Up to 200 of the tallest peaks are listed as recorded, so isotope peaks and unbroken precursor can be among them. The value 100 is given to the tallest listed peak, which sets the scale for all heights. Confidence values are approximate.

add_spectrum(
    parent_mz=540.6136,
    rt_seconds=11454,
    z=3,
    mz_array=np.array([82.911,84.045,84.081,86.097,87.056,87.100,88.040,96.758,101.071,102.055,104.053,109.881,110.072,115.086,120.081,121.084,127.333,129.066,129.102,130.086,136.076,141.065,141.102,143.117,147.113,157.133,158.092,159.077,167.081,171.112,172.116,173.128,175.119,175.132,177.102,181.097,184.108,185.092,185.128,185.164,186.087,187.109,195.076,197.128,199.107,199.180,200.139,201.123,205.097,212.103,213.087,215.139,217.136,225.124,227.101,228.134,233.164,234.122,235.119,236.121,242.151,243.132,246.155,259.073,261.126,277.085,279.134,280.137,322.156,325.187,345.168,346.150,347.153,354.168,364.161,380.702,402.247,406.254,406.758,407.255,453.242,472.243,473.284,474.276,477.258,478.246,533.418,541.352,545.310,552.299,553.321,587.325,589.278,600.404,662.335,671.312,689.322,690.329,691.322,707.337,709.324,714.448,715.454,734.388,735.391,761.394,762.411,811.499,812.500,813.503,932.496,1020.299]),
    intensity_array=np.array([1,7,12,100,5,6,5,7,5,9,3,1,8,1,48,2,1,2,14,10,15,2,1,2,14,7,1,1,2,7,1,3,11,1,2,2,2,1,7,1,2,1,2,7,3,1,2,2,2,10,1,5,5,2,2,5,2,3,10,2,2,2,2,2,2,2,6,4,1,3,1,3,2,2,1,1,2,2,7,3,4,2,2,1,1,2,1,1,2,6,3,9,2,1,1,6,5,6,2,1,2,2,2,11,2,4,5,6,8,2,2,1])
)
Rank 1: IAEM(ox)LNPTFNANLR, probability 95%
Modified residues: oxidation on M4; Precursor mass error: +3.2 ppm; Explained intensity: 44%; Bond coverage: 7 of 13; Protein: Gamma-glutamyltransferase (TRIADDRAFT_59244, B3S594); Protein positions: 350-363; Observed mass: 1618.819 Da; Residues the ladder does not order: I1-A2, E3-N6, P7-T8, N12-L13
Fragment matches: 84.045 [imm. E-18], 86.097 [imm. L/I], 87.056 [imm. N], 87.100 [imm. L/I M+1], 102.055 [imm. E], 104.053 [imm. M], 120.081 [imm. F], 121.084 [imm. F M+1], 157.133 [a2], 158.092 [y1-17], 175.119 [y1], 185.128 [b2], 325.187 [int LNP], 402.247 [y3], 473.284 [y4], 587.325 [y5], 671.312 [b6-17], 734.388 [y6], 735.391 [y6 M+1], 932.496 [y8]
Probable second peptide in the scan: HPELETVPNLQVIK, 3+, precursor 539.64. Ions: 147.113 [y1], 235.119 [b2], 364.161 [b3], 600.404 [y5], 707.337 [b6], 714.448 [y6], 811.499 [y7]

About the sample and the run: Taxon: Trichoplax sp. H2. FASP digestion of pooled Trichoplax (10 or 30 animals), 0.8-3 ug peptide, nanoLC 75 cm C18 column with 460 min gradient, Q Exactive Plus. Sample conditions: material: whole animals. Digestion protease: trypsin. Fragmentation mode: HCD.